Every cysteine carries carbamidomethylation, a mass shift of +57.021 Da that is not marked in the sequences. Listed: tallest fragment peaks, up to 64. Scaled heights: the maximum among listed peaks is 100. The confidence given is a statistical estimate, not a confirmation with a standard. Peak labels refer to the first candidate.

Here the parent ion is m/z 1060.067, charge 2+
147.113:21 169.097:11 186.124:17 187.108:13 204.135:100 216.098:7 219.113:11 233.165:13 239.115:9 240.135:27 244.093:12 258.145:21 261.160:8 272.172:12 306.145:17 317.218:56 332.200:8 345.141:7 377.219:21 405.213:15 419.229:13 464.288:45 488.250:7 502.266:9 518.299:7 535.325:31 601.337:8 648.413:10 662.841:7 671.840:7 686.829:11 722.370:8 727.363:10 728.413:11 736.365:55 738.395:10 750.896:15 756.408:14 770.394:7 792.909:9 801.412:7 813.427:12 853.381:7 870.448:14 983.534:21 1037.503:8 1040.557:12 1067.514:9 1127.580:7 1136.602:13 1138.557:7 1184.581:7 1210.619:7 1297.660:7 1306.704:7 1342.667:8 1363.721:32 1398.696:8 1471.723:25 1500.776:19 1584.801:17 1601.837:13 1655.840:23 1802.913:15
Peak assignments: 147.113 y1, 204.135 y2, 317.218 y3, 464.288 y4, 535.325 y5, 648.413 y6, 1136.602 y11, 1306.704 y13, 1363.721 y14, 1500.776 y15, 750.896 y15 2+, 1601.837 y16, 801.412 y16 2+, 187.108 b2, 258.145 b3, 405.213 b4, 518.299 b5, 756.408 b7, 813.427 b8, 870.448 b9, 983.534 b10, 1040.557 b11, 1127.580 b12, 1342.667 b14, 671.840 b14 2+, 1471.723 b15, 736.365 b15 2+, 1584.801 b16, 792.909 b16 2+, 1655.840 b17, 1802.913 b18, 186.124 y2-H2O, 169.097 b2-H2O, 240.135 b3-H2O, 601.337 b6-H2O, 738.395 b7-H2O, 1210.619 b13-H2O, 662.841 b14-H2O 2+, 727.363 b15-H2O 2+, 377.219 a4, 728.413 a7, 216.098 int. TN, 219.113 int. AF, 233.165 int. FL-CO, 239.115 int. TH, 244.093 int. NE, 261.160 int. FL, 306.145 int. SAF, 332.200 int. AFL, 345.141 int. TNE, 419.229 int. SAFL
Peptide call: VSAFLTHGGLGSTNELAFIGK
Conf.: 0.99
Mods: none
Explained intensity: 89%
Backbone bonds with an ion: 18 of 20
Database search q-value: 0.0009
Protein: glucuronosyltransferase (ugt-31, Q86S61)
Species: Caenorhabditis elegans
Observed mass: 2118.119 Da
Residues the ladder does not order: V1-S2, T13-N14

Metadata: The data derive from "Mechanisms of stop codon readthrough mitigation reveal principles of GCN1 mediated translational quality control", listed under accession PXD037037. Species in the dataset: Caenorhabditis elegans and Homo sapiens. Worm lysates were used for GFP-Trap or UV-crosslinked biotinylated-probe mRNA pull-down. Bound proteins were digested on-bead with the iST kit (trypsin) and measured label-free on a Q Exactive HF. Digestion enzyme: trypsin. Instrument and fragmentation method: Q Exactive HF, HCD.